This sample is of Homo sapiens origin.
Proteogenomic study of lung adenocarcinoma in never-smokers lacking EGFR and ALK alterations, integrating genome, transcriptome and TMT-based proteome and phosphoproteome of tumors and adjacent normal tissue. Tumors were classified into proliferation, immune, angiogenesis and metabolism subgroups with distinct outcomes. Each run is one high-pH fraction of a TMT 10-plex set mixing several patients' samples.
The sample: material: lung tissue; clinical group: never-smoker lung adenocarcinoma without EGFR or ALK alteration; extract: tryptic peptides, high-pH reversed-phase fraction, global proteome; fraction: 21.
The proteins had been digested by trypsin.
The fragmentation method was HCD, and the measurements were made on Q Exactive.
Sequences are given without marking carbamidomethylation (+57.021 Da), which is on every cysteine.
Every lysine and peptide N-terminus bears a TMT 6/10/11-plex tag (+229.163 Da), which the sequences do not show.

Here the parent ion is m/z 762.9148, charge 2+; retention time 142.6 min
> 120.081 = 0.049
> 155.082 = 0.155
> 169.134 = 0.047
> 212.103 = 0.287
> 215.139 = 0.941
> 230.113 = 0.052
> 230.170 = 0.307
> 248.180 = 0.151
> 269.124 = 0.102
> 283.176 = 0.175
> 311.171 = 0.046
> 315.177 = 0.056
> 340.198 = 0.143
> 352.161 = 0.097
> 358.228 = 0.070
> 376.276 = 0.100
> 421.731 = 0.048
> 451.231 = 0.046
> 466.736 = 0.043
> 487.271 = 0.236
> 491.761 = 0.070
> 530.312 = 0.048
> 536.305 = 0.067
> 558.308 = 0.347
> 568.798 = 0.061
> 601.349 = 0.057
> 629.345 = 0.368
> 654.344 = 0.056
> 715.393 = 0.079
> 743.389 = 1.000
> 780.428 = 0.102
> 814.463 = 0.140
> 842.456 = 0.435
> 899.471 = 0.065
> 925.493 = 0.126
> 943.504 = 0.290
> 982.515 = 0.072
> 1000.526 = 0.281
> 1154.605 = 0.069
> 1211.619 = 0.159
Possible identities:
* GAEAANVTGPGGVPV, 99%
Calculated monoisotopic mass: 1523.8147 Da
Share of listed intensity explained: 80%
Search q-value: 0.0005
Protein: Y-box-binding protein 1 (YBX1, P67809)
Measured neutral mass: 1523.815 Da
Specificity: one end was not made by the enzyme
Peak assignments:
mz,ion
215.139,y(2)
358.228,b(2)
487.271,b(3)
558.308,b(4)
629.345,b(5)
743.389,b(6)
842.456,b(7)
943.504,b(8)
1000.526,b(9)
1154.605,b(11)
1211.619,b(12)
925.493,b(8)-H2O
982.515,b(9)-H2O
530.312,a(4)
601.349,a(5)
715.393,a(6)
814.463,a(7)
155.082,internal GP
212.103,internal GPG
269.124,internal GPGG
311.171,internal PGGV
230.170,intact tag